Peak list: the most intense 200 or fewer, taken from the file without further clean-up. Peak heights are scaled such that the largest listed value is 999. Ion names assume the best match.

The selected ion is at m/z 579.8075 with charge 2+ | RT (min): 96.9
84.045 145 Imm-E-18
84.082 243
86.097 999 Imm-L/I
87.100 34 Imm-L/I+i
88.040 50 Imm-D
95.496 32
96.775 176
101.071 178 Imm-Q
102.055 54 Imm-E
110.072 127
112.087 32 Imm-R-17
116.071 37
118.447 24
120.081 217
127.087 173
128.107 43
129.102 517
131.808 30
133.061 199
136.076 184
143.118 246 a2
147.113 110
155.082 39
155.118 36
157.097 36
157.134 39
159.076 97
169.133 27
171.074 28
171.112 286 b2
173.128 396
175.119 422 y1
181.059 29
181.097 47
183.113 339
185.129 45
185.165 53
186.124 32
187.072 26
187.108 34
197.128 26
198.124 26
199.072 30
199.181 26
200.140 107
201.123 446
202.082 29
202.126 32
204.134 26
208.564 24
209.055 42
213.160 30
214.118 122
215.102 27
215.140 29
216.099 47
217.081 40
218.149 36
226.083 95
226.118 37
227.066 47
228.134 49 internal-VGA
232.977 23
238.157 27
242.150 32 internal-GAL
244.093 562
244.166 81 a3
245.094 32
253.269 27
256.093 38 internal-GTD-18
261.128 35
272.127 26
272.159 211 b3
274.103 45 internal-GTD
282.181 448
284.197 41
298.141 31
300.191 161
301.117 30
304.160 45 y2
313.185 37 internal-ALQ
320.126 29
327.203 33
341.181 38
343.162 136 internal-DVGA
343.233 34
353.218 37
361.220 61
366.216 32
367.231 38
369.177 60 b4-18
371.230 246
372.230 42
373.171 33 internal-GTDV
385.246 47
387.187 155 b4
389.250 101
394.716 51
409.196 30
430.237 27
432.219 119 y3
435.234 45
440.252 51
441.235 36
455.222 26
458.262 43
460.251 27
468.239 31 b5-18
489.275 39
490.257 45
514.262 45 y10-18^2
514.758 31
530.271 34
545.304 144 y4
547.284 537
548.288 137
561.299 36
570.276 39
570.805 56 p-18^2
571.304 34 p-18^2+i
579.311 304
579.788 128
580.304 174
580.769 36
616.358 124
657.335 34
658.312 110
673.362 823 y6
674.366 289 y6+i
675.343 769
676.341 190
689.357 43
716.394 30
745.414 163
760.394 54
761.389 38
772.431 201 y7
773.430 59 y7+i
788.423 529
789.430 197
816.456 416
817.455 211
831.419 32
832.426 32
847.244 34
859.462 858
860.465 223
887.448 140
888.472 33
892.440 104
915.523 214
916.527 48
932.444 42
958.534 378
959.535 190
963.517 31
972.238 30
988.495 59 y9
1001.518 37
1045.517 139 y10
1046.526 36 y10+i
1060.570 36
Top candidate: LGTDVGALQER
Probability correct: 99%
Modifications: none
Chemical formula: C48H83N15O18
Mass error: -3.1 ppm
Intensity explained: 28%
Bonds covered: 9 of 10
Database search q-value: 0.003
Precursor neutral mass: 1157.600 Da
Specificity: one end was not made by the enzyme

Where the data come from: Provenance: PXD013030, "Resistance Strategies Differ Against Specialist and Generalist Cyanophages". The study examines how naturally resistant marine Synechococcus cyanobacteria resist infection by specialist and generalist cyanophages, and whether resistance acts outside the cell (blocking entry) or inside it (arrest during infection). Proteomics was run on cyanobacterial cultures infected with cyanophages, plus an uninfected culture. Sample conditions: organism: Synechococcus; treatment: cyanophage infection. Proteins were cut into peptides with trypsin. How were the spectra acquired? On Q Exactive, using HCD.